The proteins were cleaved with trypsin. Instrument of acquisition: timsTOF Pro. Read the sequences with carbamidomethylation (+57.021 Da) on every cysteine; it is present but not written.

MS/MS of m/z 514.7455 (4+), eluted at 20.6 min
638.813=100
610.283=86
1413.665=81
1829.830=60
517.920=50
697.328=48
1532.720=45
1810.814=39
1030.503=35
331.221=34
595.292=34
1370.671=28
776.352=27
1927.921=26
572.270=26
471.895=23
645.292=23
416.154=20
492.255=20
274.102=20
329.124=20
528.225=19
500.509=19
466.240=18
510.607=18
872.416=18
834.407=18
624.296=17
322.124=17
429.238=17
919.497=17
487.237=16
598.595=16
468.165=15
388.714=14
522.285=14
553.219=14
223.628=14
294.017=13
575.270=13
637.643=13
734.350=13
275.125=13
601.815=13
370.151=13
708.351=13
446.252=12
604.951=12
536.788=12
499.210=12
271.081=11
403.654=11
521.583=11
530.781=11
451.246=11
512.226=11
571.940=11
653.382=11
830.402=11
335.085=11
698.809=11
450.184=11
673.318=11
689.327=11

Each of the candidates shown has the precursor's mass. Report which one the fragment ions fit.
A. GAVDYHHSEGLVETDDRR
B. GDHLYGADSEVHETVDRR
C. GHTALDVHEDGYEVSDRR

Answer: A
Counting the matched b and y ions gives 11 for A, 5 for B and 4 for C.

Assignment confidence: secure
Peaks accounted for: 331.221 y2; 446.252 y3; 223.628 y3++; 530.781 y9++; 595.292 y10++; 638.813 y11++; 1413.665 y12; 471.895 y12+++; 571.940 y14+++; 610.283 y15+++; 1927.921 y16; 645.292 y5-NH3; 872.416 y7-H2O; 1532.720 y13-H2O; 1810.814 y15-H2O; 624.296 b12-H2O++; 274.102 internal-SEG; 275.125 internal-HH; 553.219 internal-DYHH